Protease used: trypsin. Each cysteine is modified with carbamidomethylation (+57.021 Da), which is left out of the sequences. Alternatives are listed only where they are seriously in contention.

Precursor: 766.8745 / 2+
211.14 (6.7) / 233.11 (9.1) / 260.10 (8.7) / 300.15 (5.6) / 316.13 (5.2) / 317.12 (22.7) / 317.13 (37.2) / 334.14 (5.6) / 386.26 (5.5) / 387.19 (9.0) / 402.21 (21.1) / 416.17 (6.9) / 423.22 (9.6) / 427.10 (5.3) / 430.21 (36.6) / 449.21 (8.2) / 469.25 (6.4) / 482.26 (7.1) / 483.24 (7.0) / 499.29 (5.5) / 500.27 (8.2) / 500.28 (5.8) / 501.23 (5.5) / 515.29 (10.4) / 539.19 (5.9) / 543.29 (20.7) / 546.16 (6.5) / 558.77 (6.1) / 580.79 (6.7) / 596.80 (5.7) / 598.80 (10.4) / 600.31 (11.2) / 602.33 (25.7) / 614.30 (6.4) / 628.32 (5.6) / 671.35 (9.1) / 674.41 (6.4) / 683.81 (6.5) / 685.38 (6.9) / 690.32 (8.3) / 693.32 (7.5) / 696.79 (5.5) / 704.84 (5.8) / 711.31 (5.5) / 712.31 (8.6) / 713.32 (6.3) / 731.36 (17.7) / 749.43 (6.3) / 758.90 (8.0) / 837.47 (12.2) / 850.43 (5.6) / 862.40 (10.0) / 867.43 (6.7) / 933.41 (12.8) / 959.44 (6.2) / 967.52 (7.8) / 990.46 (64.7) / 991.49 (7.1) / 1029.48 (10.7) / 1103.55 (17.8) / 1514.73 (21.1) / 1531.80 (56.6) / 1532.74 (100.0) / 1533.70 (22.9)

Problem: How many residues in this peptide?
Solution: Peptide length = 14 residues.

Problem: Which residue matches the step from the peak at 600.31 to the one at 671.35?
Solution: It works out to 71.04, which fits alanine (A) (residue mass 71.04).

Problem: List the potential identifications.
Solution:
#1 CVGIIGAMEQEVAR [99%]

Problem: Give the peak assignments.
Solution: 602.33 = y5+; 731.36 = y6+; 862.40 = y7+; 990.46 = y9+; 1103.55 = y10+; 260.10 = b2+; 317.13 = b3+; 430.21 = b4+; 543.29 = b5+; 600.31 = b6+; 671.35 = b7+; 628.32 = y12-H2O++; 402.21 = a4+; 515.29 = a5+; 1532.74 = prec+

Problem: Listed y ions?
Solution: y5, y6, y7, y9 and y10.

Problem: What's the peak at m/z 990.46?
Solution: m/z: 990.46 | Ion: y9+ | Description: the last 9 residues (GAMEQEVAR), charge 1+